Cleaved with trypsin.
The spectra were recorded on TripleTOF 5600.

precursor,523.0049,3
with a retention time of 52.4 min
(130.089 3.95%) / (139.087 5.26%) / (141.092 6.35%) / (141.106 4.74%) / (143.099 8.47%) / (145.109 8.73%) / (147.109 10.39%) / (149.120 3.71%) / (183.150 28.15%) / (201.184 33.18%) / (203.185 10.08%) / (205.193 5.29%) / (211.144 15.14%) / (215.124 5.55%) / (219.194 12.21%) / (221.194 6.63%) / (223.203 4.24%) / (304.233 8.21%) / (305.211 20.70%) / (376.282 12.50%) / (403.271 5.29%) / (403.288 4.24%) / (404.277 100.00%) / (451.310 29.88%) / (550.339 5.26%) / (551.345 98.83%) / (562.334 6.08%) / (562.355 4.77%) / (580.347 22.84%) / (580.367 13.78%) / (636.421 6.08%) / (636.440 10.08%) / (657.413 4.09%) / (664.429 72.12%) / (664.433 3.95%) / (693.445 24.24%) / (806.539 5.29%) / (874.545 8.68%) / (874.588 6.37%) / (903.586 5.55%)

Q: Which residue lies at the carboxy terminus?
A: Lysine, written K.

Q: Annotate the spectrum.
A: y1 (451.310), y2 (580.367), y3 (693.445), y4 (806.539), y5 (903.586), b1 (404.277), b2 (551.345), b3 (664.433), b5 (874.588), y2-H2O (562.355), a1 (376.282), a3 (636.440), int. LP-CO (183.150), int. LP (211.144), cleaved tag (305.211)

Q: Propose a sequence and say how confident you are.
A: (+304.21)-VFLPLLEK(+304.21) [0.99]

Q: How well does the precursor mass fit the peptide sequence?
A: From the calculated m/z, 523.0075, an error of -4.9 ppm follows.